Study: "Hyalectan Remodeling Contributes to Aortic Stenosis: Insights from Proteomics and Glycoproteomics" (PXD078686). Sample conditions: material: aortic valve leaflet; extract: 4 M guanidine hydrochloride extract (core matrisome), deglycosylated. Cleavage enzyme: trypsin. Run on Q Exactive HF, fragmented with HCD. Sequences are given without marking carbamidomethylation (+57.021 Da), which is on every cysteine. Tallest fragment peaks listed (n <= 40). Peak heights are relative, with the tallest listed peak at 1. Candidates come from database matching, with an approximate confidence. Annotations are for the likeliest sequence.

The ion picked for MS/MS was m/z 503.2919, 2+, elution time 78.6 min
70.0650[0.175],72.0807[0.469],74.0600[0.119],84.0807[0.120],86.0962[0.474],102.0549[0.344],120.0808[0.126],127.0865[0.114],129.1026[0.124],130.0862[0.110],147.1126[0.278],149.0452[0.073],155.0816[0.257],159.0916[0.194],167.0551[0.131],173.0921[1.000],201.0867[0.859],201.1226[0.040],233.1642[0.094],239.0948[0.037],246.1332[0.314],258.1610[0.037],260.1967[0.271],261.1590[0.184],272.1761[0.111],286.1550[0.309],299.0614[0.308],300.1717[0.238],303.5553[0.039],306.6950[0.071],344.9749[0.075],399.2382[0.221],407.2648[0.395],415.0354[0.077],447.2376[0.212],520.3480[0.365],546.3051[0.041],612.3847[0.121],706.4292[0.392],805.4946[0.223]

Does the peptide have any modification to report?
No reportable modification.

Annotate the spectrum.
y1 147.1126
y2 260.1967
y3 407.2648
y4 520.3480
y5 706.4292
y6 805.4946
b2 201.0867
y1-H2O 129.1026
y1-NH3 130.0862
a2 173.0921
internal LF-CO 233.1642
internal VW-CO 258.1610
internal LF 261.1590
internal WL-CO 272.1761
internal VW 286.1550
internal WL 300.1717
internal VWL 399.2382
internal WLF 447.2376
internal VWLF 546.3051
imm. V 72.0807
imm. K-NH3 84.0807
imm. L/I 86.0962
imm. E 102.0549
imm. F 120.0808
imm. W 159.0916

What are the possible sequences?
{"AEVWLFLK": "99%"}